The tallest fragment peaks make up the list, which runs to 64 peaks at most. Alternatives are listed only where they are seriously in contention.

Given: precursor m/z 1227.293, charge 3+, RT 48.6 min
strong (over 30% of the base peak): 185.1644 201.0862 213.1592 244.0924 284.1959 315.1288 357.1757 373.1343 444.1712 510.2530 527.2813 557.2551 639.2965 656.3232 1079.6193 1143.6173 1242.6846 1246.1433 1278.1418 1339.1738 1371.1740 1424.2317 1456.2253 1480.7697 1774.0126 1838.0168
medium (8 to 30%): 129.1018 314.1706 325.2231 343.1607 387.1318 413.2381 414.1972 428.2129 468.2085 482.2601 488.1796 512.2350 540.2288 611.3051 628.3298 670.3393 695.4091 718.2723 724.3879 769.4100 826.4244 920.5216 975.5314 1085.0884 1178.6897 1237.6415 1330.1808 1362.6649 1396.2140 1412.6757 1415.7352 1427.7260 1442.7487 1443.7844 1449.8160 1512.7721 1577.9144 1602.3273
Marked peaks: 975.5314 y8; 1143.6173 y10; 1242.6846 y11; 1838.0168 y17; 1085.0884 y20^2+; 1278.1418 y23^2+; 1371.1740 y25^2+; 1427.7260 y26^2+; 1456.2253 y27^2+; 1512.7721 y28^2+; 213.1592 b2; 284.1959 b3; 413.2381 b4; 527.2813 b5; 656.3232 b6; 769.4100 b7; 826.4244 b8; 129.1018 y1-H2O; 1079.6193 y10-CH4SO; 1178.6897 y11-CH4SO; 1774.0126 y17-CH4SO; 1246.1433 y23-CH4SO^2+; 1339.1738 y25-CH4SO^2+; 1362.6649 y25-NH3^2+; 1424.2317 y27-CH4SO^2+; 1480.7697 y28-CH4SO^2+; 510.2530 b5-NH3; 639.2965 b6-NH3; 185.1644 a2; 628.3298 a6; 201.0862 internal AE; 244.0924 internal EN; 314.1706 internal LAE; 315.1288 internal AEN; 325.2231 internal PVK; 357.1757 internal NEI; 373.1343 internal ENE; 387.1318 internal EPC[Carbamidomethyl]; 414.1972 internal NEIG; 428.2129 internal LAEN; 444.1712 internal AENE; 488.1796 internal PC[Carbamidomethyl]ET; 718.2723 internal PC[Carbamidomethyl]ETTE
Suggested sequence: VLAENEIGIGEPC[Carbamidomethyl]ETTEPVKAAEVPAPIRDLSM[Oxidation]K
Certainty: fairly confident
Bonds covered: 14 of 33
From protein: Titin (TTN, Q8WZ42)
Protein positions: 28366-28399
Measured neutral mass: 3678.857 Da

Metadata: Taxon: Homo sapiens. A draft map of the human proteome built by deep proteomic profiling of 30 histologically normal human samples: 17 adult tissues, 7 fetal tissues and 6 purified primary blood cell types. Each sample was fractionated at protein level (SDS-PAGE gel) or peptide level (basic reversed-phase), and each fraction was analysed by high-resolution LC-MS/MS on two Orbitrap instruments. The proteins were cleaved with trypsin. Fragmentation: HCD.